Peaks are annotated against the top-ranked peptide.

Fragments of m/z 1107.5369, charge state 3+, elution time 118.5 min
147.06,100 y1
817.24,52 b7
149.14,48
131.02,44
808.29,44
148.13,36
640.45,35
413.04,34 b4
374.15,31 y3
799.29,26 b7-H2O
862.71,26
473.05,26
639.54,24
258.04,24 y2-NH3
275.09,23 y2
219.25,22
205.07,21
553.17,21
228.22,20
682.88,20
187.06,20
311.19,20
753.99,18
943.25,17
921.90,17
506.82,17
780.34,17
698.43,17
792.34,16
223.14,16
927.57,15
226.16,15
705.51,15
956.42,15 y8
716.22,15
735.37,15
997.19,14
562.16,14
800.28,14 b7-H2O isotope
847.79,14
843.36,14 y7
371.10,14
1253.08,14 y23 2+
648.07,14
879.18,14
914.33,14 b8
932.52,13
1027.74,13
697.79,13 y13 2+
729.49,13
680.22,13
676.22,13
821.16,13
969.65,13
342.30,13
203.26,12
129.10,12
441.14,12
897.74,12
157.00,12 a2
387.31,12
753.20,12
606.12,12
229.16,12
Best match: SPPMEM(ox)QPPVSPQQSEC(cam)NPVGALQELVVQK
Certainty: 65%
Other possibilities: SPPM(ox)EMQPPVSPQQSEC(cam)NPVGALQELVVQK (25%)
Protein: RISC-loading complex subunit TARBP2 (Tarbp2, P97473)
Species: Mus musculus
Observed mass: 3319.589 Da

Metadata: The sample was sourced from Mus musculus. Recorded for this sample: material: foetal testis; time: embryonic day 16.5; genotype: Spocd1 HA-tagged (Spocd1HA/+); treatment: benzonase; extract: anti-HA immunoprecipitation. Protease used: trypsin. Mass spectrometer: Orbitrap Fusion Lumos. Fragmentation method: HCD. Low-resolution MS/MS; allow 0.5 m/z on fragment masses.